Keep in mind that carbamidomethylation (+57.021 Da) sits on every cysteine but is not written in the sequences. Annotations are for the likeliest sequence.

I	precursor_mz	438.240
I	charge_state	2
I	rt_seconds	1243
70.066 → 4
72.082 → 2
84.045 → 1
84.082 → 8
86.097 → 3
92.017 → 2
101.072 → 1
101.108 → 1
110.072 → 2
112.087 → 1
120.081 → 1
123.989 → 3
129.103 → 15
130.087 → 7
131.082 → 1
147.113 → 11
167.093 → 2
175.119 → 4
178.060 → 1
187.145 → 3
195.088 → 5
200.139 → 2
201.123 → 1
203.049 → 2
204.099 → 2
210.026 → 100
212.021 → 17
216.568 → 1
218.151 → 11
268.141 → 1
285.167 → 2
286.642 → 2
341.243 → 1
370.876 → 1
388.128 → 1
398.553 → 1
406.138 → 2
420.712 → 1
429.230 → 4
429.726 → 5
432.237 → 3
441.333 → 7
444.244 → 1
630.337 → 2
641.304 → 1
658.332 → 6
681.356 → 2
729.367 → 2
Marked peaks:
y1: 147.11
y2: 218.15
y4: 444.24
b2: 285.17
b3: 432.24
b5: 658.33
b6: 729.37
y1-H2O: 129.10
y1-NH3: 130.09
y2-H2O: 200.14
y2-NH3: 201.12
b2-NH3: 268.14
b5-NH3: 641.30
a1: 101.07
a5: 630.34
precursor-NH3 2+: 429.73
imm P: 70.07
imm E-H2O: 84.05
imm K-NH3: 84.08
imm K: 101.11
imm R-NH3: 112.09
imm F: 120.08
Assignment: QRFPEAK
Est. probability: 0.99
Next best: nothing close
PTMs: none
Molecular formula: C39H62N12O11
Monoisotopic mass: 874.4661 Da
Share of listed intensity explained: 34%
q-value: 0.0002
Species: Ectocarpus siliculosus

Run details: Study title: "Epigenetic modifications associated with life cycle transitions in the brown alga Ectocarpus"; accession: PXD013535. Source species: Ectocarpus siliculosus. Experimental condition: strain: Ec32; material: histones from isolated nuclei; extract: acid-extracted histones, SDS-PAGE gel band, protease digest. Digest: trypsin. Instrument and fragmentation method: Q Exactive HF-X, HCD.